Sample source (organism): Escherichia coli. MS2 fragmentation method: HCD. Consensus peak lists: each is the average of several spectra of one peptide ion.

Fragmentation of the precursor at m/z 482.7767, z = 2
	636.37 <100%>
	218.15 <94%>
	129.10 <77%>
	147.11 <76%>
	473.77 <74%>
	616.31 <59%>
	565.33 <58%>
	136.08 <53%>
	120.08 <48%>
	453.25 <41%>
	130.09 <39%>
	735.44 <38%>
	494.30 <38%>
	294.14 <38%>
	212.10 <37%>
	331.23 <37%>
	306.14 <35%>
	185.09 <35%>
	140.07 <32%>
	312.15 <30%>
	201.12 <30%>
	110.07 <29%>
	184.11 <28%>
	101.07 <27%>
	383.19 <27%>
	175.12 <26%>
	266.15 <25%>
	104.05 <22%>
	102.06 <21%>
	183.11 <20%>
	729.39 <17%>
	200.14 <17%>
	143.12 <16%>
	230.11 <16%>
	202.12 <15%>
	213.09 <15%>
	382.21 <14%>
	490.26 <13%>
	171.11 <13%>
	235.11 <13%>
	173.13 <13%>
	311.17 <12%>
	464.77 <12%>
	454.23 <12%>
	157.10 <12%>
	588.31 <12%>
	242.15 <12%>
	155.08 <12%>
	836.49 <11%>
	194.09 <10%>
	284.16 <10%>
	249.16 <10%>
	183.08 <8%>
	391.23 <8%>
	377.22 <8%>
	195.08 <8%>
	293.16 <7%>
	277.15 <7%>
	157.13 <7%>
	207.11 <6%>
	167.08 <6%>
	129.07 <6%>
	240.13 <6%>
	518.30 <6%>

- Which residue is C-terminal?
  Lysine (K)

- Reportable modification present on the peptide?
  No reportable modification.

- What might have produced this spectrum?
  QTVAAYIAK
Estimated probability: 0.99

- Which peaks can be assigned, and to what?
  - 101.07: a1
- 129.10: y1-H2O
- 130.09: y1-NH3
- 136.08: imm(Y)
- 143.12: int(VA-CO)
- 147.11: y1
- 171.11: int(VA)
- 200.14: y2-H2O
- 201.12: y2-NH3
- 202.12: a2
- 207.11: int(AY-CO)
- 212.10: b2-H2O
- 213.09: b2-NH3
- 218.15: y2
- 230.11: b2
- 235.11: int(AY)
- 242.15: int(VAA)
- 249.16: int(YI-CO)
- 277.15: int(YI)
- 306.14: int(AAY)
- 311.17: b3-H2O
- 312.15: b3-NH3
- 331.23: y3
- 382.21: b4-H2O
- 383.19: b4-NH3
- 453.25: b5-H2O
- 454.23: b5-NH3
- 473.77: prec-H2O^2
- 494.30: y4
- 565.33: y5
- 616.31: b6-H2O
- 636.37: y6
- 729.39: b7-H2O
- 735.44: y7
- 836.49: y8